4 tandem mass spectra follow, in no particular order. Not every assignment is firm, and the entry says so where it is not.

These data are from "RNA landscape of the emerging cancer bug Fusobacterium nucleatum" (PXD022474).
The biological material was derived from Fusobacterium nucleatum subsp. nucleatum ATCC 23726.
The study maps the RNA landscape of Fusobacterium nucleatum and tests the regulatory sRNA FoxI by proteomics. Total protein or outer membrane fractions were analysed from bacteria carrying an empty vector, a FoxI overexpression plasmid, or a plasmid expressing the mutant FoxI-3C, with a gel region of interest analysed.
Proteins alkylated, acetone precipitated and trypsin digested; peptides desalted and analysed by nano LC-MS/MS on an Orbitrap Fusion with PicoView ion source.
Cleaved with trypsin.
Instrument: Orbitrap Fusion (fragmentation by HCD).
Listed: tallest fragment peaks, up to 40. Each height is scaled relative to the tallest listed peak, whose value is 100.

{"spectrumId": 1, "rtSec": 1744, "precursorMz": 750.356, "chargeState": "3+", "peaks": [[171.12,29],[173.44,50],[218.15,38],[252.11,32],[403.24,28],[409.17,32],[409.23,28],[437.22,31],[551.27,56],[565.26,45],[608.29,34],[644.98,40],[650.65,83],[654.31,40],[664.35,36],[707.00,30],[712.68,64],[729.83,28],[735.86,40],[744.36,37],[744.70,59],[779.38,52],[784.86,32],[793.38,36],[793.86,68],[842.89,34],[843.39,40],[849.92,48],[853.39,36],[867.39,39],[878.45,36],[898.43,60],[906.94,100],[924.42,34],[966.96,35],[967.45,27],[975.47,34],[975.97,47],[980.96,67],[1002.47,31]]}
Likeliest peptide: LGEHNIDVLEGNEQFINAAK with a potassium ion in place of a proton (+37.956 Da) (unlocalised)
Confidence: fairly confident, 90%
Alternatives: none found
Ion assignments: b2+ 171.12, y2+ 218.15, int HN 252.11, y4+ 403.24, b4+ 437.22, b5+ 551.27, y10++ 565.26, y17+++ 650.65, b6+ 664.35, y19+++ 712.68, b13++ 729.83, y13++ 735.86, precursor-H2O+++ 744.36, precursor-NH3+++ 744.70, b7+ 779.38, y14-NH3++ 784.86, y14++ 793.38, b14++ 793.86, y15++ 849.92, b15++ 867.39, b8+ 878.45, y16-NH3++ 898.43, y16++ 906.94, y17-NH3++ 966.96, y17++ 975.47, y17++ iso1 975.97, b17++ 980.96

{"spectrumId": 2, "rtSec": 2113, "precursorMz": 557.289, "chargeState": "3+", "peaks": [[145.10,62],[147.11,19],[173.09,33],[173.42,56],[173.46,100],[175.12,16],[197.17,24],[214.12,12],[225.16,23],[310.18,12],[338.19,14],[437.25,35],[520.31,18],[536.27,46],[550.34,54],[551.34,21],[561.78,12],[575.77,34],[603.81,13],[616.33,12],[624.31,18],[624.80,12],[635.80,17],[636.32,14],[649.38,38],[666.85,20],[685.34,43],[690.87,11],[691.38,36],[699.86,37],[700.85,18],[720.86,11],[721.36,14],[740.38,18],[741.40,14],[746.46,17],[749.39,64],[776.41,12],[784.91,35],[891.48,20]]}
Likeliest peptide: TAVNLLESLGNPIYK with a calcium ion in place of two protons (+37.947 Da); the site is not settled
Confidence: fairly confident, 90%
Alternatives: none found
Ion assignments: a2+ 145.10, y1+ 147.11, b2+ 173.09, y2+ 310.18, y8-H2O++ 437.25, y4+ 520.31, y6+ 691.38, y12++ 699.86, y13-H2O++ 740.38, y13++ 749.39, y14-NH3++ 776.41, y14++ 784.91, y8+ 891.48

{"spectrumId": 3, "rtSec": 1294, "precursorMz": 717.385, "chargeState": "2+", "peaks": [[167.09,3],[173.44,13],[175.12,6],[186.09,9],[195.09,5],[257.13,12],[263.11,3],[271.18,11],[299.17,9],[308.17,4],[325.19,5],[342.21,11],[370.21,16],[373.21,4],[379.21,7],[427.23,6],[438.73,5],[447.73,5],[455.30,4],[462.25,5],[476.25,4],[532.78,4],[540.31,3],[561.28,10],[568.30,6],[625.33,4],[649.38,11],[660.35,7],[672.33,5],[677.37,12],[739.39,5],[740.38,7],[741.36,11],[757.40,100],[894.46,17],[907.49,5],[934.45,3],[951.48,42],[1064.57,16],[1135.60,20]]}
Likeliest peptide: GGAIALGHPVGASGNR
Confidence: confident, 99%
Alternatives: none found
Modifications: none
Calculated monoisotopic mass: 1432.7535 Da
Residues the ladder does not order: G1-A3, G11-N15
Ion assignments: int GH-CO 167.09, y1+ 175.12, b3+ 186.09, int GH 195.09, a4+ 271.18, b4+ 299.17, int LGH 308.17, int PVGA 325.19, a5+ 342.21, b5+ 370.21, y8++ 379.21, y9-H2O++ 438.73, y9++ 447.73, y10++ 476.25, y11++ 532.78, b7+ 540.31, y6+ 561.28, y12++ 568.30, a8+ 649.38, y7+ 660.35, b8+ 677.37, y8-H2O+ 739.39, y8-NH3+ 740.38, y8+ 757.40, y9+ 894.46, y10-NH3+ 934.45, y10+ 951.48, y11+ 1064.57, y12+ 1135.60

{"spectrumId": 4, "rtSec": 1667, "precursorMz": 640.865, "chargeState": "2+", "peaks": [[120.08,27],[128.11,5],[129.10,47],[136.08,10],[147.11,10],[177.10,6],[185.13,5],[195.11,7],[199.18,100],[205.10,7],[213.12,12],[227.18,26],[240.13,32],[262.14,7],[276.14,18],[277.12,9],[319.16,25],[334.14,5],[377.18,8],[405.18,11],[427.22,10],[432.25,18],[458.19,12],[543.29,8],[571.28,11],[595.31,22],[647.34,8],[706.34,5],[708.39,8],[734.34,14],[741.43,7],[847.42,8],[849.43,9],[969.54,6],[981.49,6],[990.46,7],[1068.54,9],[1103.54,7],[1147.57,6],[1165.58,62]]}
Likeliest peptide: [Acetyl]-LGVDIVVHSATK
Confidence: doubtful, 35%
Alternatives: none found
Ion assignments: a1+ 128.11, y1-H2O+ 129.10, y1+ 147.11, a2+ 185.13, b2-H2O+ 195.11, b2+ 213.12, b4+ 427.22, y5+ 543.29, y7+ 741.43, y9+ 969.54